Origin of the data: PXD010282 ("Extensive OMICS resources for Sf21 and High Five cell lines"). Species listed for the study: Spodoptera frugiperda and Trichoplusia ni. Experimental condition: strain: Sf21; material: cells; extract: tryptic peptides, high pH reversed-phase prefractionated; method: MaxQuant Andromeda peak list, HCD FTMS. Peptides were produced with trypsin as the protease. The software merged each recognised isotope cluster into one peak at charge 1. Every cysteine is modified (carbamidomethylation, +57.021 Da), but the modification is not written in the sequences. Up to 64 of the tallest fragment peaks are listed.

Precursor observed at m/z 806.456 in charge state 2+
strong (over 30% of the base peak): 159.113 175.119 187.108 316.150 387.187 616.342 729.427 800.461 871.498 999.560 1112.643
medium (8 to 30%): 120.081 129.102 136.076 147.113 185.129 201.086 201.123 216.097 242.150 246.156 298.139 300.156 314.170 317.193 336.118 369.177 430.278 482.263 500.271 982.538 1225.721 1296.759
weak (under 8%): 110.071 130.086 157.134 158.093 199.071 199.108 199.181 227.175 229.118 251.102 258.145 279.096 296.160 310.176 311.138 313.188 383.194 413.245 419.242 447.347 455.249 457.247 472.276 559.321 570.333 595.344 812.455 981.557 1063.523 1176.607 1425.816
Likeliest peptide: SVEALLQAALGELAAR
Probability correct: 99%
Modifications: none; Theoretical neutral mass: 1610.8992 Da; Cleavages seen: 14 of 15; Residues the ladder does not order: S1-V2
Peak assignments: y1 at 175.119 | y2 at 246.156 | y3 at 317.193 | y4 at 430.278 | y5 at 559.321 | y6 at 616.342 | y7 at 729.427 | y8 at 800.461 | y9 at 871.498 | y10 at 999.560 | y11 at 1112.643 | y12 at 1225.721 | y13 at 1296.759 | y14 at 1425.816 | b2 at 187.108 | b3 at 316.150 | b4 at 387.187 | b5 at 500.271 | b8 at 812.455 | y1-17 at 158.093 | y10-18 at 981.557 | y10-17 at 982.538 | b3-18 at 298.139 | b4-18 at 369.177 | b5-18 at 482.263 | b6-18 at 595.344 | a2 at 159.113 | a5 at 472.276 | internal AL-28 at 157.134 | internal AL at 185.129 | internal LL-28 at 199.181 | internal EA at 201.086 | internal VE-28 at 201.123 | internal LL at 227.175 | internal VE at 229.118 | internal LQ at 242.150 | internal EAL-18 at 296.160 | internal VEA at 300.156 | internal LQA at 313.188 | internal EAL at 314.170